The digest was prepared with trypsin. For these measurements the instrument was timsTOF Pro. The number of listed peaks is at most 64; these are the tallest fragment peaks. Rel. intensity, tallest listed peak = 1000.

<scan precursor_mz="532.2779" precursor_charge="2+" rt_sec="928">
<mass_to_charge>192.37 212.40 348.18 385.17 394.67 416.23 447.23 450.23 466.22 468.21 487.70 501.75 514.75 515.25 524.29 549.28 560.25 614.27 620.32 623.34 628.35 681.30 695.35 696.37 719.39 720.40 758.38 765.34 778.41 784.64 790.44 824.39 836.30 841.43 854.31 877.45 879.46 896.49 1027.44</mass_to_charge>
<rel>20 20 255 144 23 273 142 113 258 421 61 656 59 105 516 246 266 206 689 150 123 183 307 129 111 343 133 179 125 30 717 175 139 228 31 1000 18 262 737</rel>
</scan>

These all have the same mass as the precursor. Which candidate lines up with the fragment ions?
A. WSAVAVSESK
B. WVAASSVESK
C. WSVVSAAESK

WSAVAVSESK, candidate A. b and y ions matched to peaks: 6 for A, 3 for B and 2 for C.

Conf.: near certain
Peak identities: 515.25 (b5), 549.28 (y5), 620.32 (y6), 719.39 (y7), 790.44 (y8), 877.45 (y9)